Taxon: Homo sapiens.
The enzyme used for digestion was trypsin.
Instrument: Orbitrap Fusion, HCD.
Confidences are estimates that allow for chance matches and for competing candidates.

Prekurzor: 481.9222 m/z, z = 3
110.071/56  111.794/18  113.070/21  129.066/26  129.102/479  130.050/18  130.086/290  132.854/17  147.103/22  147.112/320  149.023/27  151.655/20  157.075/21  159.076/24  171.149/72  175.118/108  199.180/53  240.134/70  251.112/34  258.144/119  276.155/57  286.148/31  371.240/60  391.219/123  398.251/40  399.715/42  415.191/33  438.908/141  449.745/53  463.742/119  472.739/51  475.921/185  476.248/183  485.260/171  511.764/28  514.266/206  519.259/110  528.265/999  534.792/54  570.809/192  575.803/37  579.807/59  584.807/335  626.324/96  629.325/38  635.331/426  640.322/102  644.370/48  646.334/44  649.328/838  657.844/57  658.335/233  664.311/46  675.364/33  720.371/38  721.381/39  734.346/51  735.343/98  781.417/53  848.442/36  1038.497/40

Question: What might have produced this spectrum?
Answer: ERENLRQEIEK
Estimated confidence: 0.99

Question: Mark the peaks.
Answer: 147.112 is y1; 276.155 is y2; 646.334 is y5; 579.807 is y9²⁺; 438.908 is y10³⁺; 286.148 is b2; 415.191 is b3; 399.715 is b6²⁺; 463.742 is b7²⁺; 528.265 is b8²⁺; 584.807 is b9²⁺; 649.328 is b10²⁺; 129.102 is y1-H2O; 130.086 is y1-NH3; 258.144 is y2-H2O; 449.745 is y7-NH3²⁺; 570.809 is y9-H2O²⁺; 1038.497 is b8-NH3; 519.259 is b8-H2O²⁺; 575.803 is b9-H2O²⁺; 640.322 is b10-H2O²⁺; 475.921 is precursor-H2O³⁺; 476.248 is precursor-NH3³⁺; 398.251 is internal LRQ